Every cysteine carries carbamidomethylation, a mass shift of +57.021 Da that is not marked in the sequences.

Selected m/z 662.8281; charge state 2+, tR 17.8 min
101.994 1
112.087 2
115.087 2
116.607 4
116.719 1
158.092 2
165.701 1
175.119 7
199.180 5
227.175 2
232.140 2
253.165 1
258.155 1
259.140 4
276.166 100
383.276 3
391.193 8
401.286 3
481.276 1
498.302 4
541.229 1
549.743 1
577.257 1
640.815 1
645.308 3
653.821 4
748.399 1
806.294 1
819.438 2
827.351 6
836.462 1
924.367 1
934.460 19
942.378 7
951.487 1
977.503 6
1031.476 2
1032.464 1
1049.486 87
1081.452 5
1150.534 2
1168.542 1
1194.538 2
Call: LLRDYSADDTR [high, 99%]
Molecular formula: C55H89N17O21; Bond coverage: 8 of 10; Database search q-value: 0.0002; Residues the ladder does not order: Y5-S6
Peak identities: 276.166: y2; 1049.486: b9; 934.460: b8; 391.193: y3; 942.378: y8; 175.119: y1; 827.351: y7; 1081.452: y9-NH3; 199.180: a2; 653.821: precursor-H2O++; 498.302: b4; 259.140: y2-NH3; 383.276: b3; 158.092: y1-NH3; 227.175: b2; 1150.534: b10; 819.438: b7; 1194.538: y10-NH3; 1031.476: b9-H2O; 112.087: imm. R-NH3; 481.276: b4-NH3; 924.367: y8-H2O; 258.155: y2-H2O; 549.743: y9++; 748.399: b6; 1032.464: b9-NH3; 541.229: y9-NH3++; 577.257: y5

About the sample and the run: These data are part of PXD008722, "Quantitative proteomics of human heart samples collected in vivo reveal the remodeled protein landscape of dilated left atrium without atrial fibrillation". Taxon: Homo sapiens. Experimental condition: material: right atrium biopsy; clinical group: mitral valve regurgitation; fraction: 1. The proteins had been digested by trypsin. MS instrument: Q Exactive | fragmentation: HCD.